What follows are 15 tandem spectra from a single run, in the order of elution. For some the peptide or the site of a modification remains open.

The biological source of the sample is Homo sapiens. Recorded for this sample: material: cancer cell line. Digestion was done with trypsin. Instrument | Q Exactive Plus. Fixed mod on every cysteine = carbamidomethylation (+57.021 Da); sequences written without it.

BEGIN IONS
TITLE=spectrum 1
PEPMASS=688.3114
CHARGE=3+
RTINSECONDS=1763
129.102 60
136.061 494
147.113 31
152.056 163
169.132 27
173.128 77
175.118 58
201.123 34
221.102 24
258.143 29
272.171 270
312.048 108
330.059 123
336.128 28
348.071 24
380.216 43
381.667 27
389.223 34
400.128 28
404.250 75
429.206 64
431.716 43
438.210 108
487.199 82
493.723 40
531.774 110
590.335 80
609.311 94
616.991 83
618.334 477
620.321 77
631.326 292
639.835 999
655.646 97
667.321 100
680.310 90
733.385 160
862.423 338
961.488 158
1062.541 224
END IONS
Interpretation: IGS[Phospho]GRSS[Phospho]PVTVNQTDKEK - tentative, 45%; alternatively IGSGRS[Phospho]S[Phospho]PVTVNQTDKEK - doubtful, 30%; alternatively IGS[Phospho]GRS[Phospho]SPVTVNQTDKEK - doubtful, 10%
The fragments leave the site open.
Peaks accounted for for the first candidate: y7 = 862.423, y9 = 1062.541, y8 = 961.488, y9²⁺ = 531.774, precursor-H3PO4³⁺ = 655.646, y5 = 620.321, y3 = 404.250, y1-H2O = 129.102, y7²⁺ = 431.716, y1 = 147.113, y2-H2O = 258.143

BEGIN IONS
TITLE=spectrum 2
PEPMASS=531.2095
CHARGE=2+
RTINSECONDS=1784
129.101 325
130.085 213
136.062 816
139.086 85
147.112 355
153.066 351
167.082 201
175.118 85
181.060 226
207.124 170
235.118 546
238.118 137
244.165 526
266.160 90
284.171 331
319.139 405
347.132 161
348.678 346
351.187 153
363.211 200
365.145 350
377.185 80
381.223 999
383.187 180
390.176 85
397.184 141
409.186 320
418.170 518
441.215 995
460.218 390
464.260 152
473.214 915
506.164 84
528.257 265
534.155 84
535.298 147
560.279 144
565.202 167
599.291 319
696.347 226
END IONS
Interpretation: [Gln->pyro-Glu]-QSS[Phospho]PAM[Oxidation]PHK - fairly confident, 90%; alternatively [Gln->pyro-Glu]-QS[Phospho]SPAM[Oxidation]PHK - doubtful, 5%
The fragments leave the site open.
Modifications: cyclisation to pyroglutamate on the N-terminus, phosphorylation on S3 and oxidation on M6 | Formula: C41H65N12O17PS | Precursor error: -0.4 ppm
Peaks accounted for for the first candidate: y3 = 381.223, y1 = 147.112, b4-H3PO4 = 365.145, y6²⁺ = 348.678, y2 = 284.171, y1-H2O = 129.101, y5 = 599.291, y4 = 528.257, b2-H2O = 181.060, y6 = 696.347, y1-NH3 = 130.085, y3-H2O = 363.211, y7-H3PO4²⁺ = 383.187, y4-CH4SO = 464.260, y5-CH4SO = 535.298, y2-H2O = 266.160, a5 = 506.164, b5 = 534.155

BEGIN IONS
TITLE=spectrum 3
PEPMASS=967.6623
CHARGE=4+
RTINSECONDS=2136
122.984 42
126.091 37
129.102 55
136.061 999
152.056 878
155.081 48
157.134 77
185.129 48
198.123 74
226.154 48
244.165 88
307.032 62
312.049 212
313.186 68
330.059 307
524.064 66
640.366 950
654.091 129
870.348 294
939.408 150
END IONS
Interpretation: unknown

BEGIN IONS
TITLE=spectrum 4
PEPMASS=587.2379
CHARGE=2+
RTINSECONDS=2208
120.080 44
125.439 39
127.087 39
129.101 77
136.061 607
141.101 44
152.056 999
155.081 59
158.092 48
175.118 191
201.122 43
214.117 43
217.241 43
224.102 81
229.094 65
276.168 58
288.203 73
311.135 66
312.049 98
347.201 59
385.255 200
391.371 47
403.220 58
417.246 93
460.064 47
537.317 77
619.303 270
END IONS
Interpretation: GPS[Phospho]QATS[Phospho]PIR - leaning, 65%; alternatively GPSQAT[Phospho]S[Phospho]PIR - doubtful, 20%; alternatively GPS[Phospho]QAT[Phospho]SPIR - doubtful, 10%
The fragments leave the site open.
Peaks accounted for for the first candidate: y3 = 385.255, y1 = 175.118, b3-H3PO4 = 224.102, y2 = 288.203, b2 = 155.081, y1-NH3 = 158.092, a2 = 127.087

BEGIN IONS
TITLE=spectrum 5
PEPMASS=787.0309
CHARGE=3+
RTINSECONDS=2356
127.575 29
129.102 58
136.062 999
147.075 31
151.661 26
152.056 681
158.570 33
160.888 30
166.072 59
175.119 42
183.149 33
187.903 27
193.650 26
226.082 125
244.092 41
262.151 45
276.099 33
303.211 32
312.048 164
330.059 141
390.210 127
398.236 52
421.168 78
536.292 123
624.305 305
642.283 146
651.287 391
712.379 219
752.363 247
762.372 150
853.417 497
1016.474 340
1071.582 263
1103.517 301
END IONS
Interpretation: TPESQPDT[Phospho]PPGTPLVSQDEKR - tentative, 55%; alternatively TPESQPDTPPGT[Phospho]PLVSQDEKR - doubtful, 25%; alternatively TPES[Phospho]QPDTPPGTPLVSQDEKR - doubtful, 5%; alternatively T[Phospho]PESQPDTPPGTPLVSQDEKR - doubtful, 5%
The fragments leave the site open.
Peaks accounted for for the first candidate: y18²⁺ = 1016.474, y9 = 1071.582, y13²⁺ = 712.379, y6 = 762.372, y9²⁺ = 536.292, y1 = 175.119, y2 = 303.211

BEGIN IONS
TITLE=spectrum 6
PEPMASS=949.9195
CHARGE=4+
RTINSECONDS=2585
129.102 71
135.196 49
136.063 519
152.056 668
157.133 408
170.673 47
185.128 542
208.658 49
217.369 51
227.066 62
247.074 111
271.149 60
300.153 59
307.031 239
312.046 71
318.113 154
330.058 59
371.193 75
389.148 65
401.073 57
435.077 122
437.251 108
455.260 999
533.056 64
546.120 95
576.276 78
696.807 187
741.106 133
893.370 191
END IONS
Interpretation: LAMDAYSSNQTHSLNPLLSHGS[Phospho]PHHQPSSS[Phospho]PPNK - doubtful, 15%; alternatively LAMDAYS[Phospho]SNQTHSLNPLLSHGSPHHQPSSS[Phospho]PPNK - doubtful, 5%; alternatively LAMDAYSSNQTHS[Phospho]LNPLLSHGSPHHQPSSS[Phospho]PPNK - doubtful, 5%; alternatively LAMDAYSS[Phospho]NQTHSLNPLLSHGSPHHQPSSS[Phospho]PPNK - doubtful, 5%
The fragments leave the site open.
Peaks accounted for for the first candidate: y4 = 455.260, b2 = 185.128, a2 = 157.133, y8 = 893.370, y12²⁺ = 696.807, AMD internal = 318.113, MD internal = 247.074, y4-H2O = 437.251, y1-H2O = 129.102, AMDA internal = 389.148

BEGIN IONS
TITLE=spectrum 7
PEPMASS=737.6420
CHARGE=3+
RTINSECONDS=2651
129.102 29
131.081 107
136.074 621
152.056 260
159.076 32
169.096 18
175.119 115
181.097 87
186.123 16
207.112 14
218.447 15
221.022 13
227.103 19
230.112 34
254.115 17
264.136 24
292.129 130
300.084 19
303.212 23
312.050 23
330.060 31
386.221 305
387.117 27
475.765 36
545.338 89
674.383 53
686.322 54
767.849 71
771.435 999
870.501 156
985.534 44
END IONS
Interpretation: SAYQEYDS[Phospho]DSDVPEELKR - leaning, 75%; alternatively SAYQEYDSDS[Phospho]DVPEELKR - doubtful, 25%
The fragments leave the site open.
Peaks accounted for for the first candidate: y6 = 771.435, imm Y = 136.074, y6²⁺ = 386.221, y7 = 870.501, YQ internal = 292.129, y1 = 175.119, a2 = 131.081, y4 = 545.338, y13-H3PO4²⁺ = 767.849, y12-H3PO4²⁺ = 686.322, y5 = 674.383, y8 = 985.534, b2 = 159.076, YQ-CO internal = 264.136, y2 = 303.212, PE internal = 227.103

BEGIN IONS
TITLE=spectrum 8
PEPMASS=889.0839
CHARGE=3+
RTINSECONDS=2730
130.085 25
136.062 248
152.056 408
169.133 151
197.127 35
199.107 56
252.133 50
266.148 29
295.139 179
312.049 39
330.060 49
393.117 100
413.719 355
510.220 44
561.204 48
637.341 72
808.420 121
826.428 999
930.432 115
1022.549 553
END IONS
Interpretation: TPTPSTPGDTQPNT[Phospho]PAPVPPAEDGIK - doubtful, 30%; alternatively TPT[Phospho]PSTPGDTQPNTPAPVPPAEDGIK - doubtful, 10%; alternatively TPTPST[Phospho]PGDTQPNTPAPVPPAEDGIK - doubtful, 5%
The fragments leave the site open.
Peaks accounted for for the first candidate: y8 = 826.428, y10 = 1022.549, y8²⁺ = 413.719, PV-CO internal = 169.133, y8-H2O = 808.420, PNT[Phospho] internal = 393.117, y13-H3PO4²⁺ = 637.341, b2 = 199.107, PNT[Phospho]PA internal = 561.204, PPAED internal = 510.220, PV internal = 197.127, PAP internal = 266.148, y1-NH3 = 130.085

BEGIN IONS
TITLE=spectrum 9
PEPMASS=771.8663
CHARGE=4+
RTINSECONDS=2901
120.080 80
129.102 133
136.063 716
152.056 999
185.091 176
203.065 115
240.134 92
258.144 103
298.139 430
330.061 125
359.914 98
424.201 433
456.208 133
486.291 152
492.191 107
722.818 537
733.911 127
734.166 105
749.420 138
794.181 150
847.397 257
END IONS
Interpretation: DSISAVSSEKVSPSKSPSLS[Phospho]PSPPS[Phospho]PLEK - doubtful, 20%; alternatively DSISAVSSEKVS[Phospho]PSKSPSLSPSPPS[Phospho]PLEK - doubtful, 15%; alternatively DSISAVSSEKVSPSKS[Phospho]PSLSPSPPS[Phospho]PLEK - doubtful, 10%
The fragments leave the site open.
Peaks accounted for for the first candidate: y7²⁺ = 424.201, b3-H2O = 298.139, y7 = 847.397, y4 = 486.291, y7-H3PO4 = 749.420, y1-H2O = 129.102, b5-H2O = 456.208, b2 = 203.065, y2-H2O = 258.144

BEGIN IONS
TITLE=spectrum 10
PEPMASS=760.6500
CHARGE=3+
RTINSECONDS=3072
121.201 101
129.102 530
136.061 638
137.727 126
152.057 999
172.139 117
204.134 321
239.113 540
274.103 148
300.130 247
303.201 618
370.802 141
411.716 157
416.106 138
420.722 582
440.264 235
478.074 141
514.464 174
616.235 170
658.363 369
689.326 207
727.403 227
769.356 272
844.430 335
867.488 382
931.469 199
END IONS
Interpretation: HTFSGVAS[Phospho]VES[Phospho]SSGEAFHVGK - doubtful, 20%; alternatively HTFS[Phospho]GVASVES[Phospho]SSGEAFHVGK - doubtful, 20%; alternatively HTFSGVAS[Phospho]VESS[Phospho]SGEAFHVGK - doubtful, 10%; alternatively HTFS[Phospho]GVASVESS[Phospho]SGEAFHVGK - doubtful, 10%
The fragments leave the site open.
Peaks accounted for for the first candidate: y3 = 303.201, b2 = 239.113, y1-H2O = 129.102, y6 = 658.363, y8 = 844.430, y2 = 204.134, b8-H3PO4 = 769.356, y4 = 440.264, y9 = 931.469, SGE internal = 274.103

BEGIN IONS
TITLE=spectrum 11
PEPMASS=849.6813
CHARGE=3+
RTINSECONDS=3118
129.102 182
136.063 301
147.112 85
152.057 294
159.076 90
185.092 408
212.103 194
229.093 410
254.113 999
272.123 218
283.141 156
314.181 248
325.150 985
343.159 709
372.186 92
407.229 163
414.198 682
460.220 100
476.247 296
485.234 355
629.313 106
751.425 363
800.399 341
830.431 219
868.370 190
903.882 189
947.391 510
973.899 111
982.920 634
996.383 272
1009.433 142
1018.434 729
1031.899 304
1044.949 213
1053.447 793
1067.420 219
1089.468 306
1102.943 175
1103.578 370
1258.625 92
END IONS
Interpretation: AASAAAASAAAASAASGS[Phospho]PGPGEGS[Phospho]AGGEK - doubtful, 30%; alternatively AASAAAAS[Phospho]AAAASAASGSPGPGEGS[Phospho]AGGEK - doubtful, 10%; alternatively AASAAAASAAAASAAS[Phospho]GSPGPGEGS[Phospho]AGGEK - doubtful, 5%
The fragments leave the site open.
Peaks accounted for for the first candidate: b3-H2O = 212.103, y1-H2O = 129.102, b4-H2O = 283.141, y22²⁺ = 973.899, b5 = 372.186, b17 = 1258.625, y1 = 147.112

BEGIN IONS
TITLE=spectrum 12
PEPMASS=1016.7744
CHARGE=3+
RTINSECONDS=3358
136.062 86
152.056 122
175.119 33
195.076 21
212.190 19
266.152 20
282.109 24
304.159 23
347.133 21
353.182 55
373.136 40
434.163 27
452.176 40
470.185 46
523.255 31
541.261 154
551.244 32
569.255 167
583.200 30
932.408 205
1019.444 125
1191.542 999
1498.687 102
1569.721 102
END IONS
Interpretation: STDS[Phospho]PVPGSEDDLVAGATLHSPEWSEER - leaning, 70%; alternatively S[Phospho]TDSPVPGSEDDLVAGATLHSPEWSEER - doubtful, 10%; alternatively ST[Phospho]DSPVPGSEDDLVAGATLHSPEWSEER - doubtful, 5%
The fragments leave the site open.
Peaks accounted for for the first candidate: y22²⁺ = 1191.542, y7 = 932.408, b6-H3PO4 = 569.255, y8 = 1019.444, y14 = 1569.721, y13 = 1498.687, b5-H3PO4 = 470.185, b4-H3PO4 = 373.136, y1 = 175.119, y2 = 304.159

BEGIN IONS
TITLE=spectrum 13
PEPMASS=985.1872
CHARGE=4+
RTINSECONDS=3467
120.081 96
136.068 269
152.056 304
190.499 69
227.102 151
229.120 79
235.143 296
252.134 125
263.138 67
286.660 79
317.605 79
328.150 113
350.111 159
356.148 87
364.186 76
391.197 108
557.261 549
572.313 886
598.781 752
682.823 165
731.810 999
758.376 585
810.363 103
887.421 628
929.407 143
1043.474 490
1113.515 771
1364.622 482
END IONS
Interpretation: YVQPPEM[Oxidation]IGPMRPEQFSDEVEPAT[Phospho]PEEGEPATQR - doubtful, 30%; alternatively YVQPPEMIGPM[Oxidation]RPEQFSDEVEPAT[Phospho]PEEGEPATQR - doubtful, 30%
The fragments leave the site open.
Peaks accounted for for the first candidate: y13²⁺ = 731.810, y5 = 572.313, y10 = 1113.515, y11-H3PO4²⁺ = 598.781, y8 = 887.421, y7 = 758.376, y10²⁺ = 557.261, a2 = 235.143, y13-H3PO4²⁺ = 682.823, PAT[Phospho] internal = 350.111, PE internal = 227.102, b3 = 391.197, imm F = 120.081, EV internal = 229.120, y5²⁺ = 286.660, b2 = 263.138

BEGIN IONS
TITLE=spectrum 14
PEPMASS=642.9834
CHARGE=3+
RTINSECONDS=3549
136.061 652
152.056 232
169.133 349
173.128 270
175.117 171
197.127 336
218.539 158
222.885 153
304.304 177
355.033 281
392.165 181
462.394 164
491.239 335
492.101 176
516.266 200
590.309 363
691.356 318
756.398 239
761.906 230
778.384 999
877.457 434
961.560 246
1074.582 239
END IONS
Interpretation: S[Phospho]LSSSLQAPVVSTVGMQR - doubtful, 35%; alternatively SLSS[Phospho]SLQAPVVSTVGMQR - doubtful, 20%; alternatively SLSSS[Phospho]LQAPVVSTVGMQR - doubtful, 15%; alternatively SLS[Phospho]SSLQAPVVSTVGMQR - doubtful, 15%
The fragments leave the site open.
Peaks accounted for for the first candidate: y7 = 778.384, y8 = 877.457, y5 = 590.309, PV-CO internal = 169.133, PV internal = 197.127, y4 = 491.239, y6 = 691.356, y1 = 175.117

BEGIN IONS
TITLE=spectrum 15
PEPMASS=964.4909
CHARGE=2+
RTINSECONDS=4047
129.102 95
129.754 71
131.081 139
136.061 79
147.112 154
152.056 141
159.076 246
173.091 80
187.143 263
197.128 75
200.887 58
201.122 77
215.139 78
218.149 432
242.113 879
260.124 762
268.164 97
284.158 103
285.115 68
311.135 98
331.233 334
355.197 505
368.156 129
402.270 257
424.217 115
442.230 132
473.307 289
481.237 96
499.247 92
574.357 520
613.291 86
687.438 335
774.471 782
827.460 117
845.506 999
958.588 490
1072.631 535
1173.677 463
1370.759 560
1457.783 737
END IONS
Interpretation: SATLSGS[Phospho]ATNLASLTAALAK - fairly confident, 95%; alternatively SATLS[Phospho]GSATNLASLTAALAK - doubtful, 5%
The fragments leave the site open.
Modifications: phosphorylation on S7 | Formula: C78H139N22O32P | Precursor error: +0.5 ppm
Peaks accounted for for the first candidate: y9 = 845.506, b3-H2O = 242.113, y8 = 774.471, b3 = 260.124, y16-H3PO4 = 1457.783, y15-H3PO4 = 1370.759, y11 = 1072.631, y6 = 574.357, b4-H2O = 355.197, y10 = 958.588, y12 = 1173.677, y2 = 218.149, y7 = 687.438, y3 = 331.233, y5 = 473.307, TL-CO internal = 187.143, y4 = 402.270, b2 = 159.076, y1 = 147.112, a2 = 131.081, b5-H2O = 442.230, y1-H2O = 129.102, b6-H2O = 499.247, AT internal = 173.091, TL internal = 215.139, y2-NH3 = 201.122, TL-H2O internal = 197.128